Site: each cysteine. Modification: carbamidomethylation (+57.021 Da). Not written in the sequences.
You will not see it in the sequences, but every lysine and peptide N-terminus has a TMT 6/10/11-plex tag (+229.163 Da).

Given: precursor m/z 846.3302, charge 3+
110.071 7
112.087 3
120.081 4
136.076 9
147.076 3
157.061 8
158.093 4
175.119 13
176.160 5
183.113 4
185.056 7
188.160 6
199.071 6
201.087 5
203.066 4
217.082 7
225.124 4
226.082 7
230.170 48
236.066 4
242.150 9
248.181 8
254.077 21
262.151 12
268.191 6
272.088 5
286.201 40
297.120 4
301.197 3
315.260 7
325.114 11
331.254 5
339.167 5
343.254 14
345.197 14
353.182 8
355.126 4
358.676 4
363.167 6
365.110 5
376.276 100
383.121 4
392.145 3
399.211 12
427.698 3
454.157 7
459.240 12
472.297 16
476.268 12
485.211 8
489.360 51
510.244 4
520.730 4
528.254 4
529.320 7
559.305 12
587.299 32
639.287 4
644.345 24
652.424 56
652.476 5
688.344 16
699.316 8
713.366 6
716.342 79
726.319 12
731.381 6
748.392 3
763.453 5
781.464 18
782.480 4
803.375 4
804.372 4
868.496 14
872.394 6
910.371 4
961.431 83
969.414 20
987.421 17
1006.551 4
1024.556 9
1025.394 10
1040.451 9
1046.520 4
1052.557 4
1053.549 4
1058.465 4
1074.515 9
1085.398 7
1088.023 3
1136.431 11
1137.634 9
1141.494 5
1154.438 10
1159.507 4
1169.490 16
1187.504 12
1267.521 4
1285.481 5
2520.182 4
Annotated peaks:
110.071,immonium H
112.087,immonium R-NH3
158.093,y1-NH3
175.119,y1
230.170,whole tag
262.151,y2
315.260,a1
343.254,b1
399.211,y3
472.297,b2
510.244,y4-H2O
528.254,y4
529.320,b3
639.287,y5-H2O
644.345,b4
713.366,b5-H2O
726.319,y6-H3PO4
731.381,b5
961.431,b7
1046.520,a8
1074.515,b8
Leading candidate: LEGDSDDLLEDS[+79.9663]DS[+79.9663]EEHSR 0.99
Elemental formula: C92[13C]4H152N25[15N]O50P2
Monoisotopic mass: 2535.9730 Da
Precursor mass error: -1.7 ppm
Matched intensity: 25%
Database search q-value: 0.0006
Source protein: Dual E2 ubiquitin-conjugating enzyme/E3 ubiquitin-protein ligase BIRC6 (BIRC6, Q9NR09)
Residues: 469-487
Organism: Homo sapiens
Neutral mass: 2535.969 Da
Order not shown by the fragments: L9-E15

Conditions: Derived from Homo sapiens. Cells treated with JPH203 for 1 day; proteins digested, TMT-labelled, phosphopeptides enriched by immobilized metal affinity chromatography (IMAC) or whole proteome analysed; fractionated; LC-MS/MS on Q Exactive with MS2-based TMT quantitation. Conditions of this sample: strain: KKU-100; material: biliary tract cancer cells; extract: IMAC phosphopeptide enrichment. The proteins were cleaved with trypsin. Acquisition was done on Q Exactive.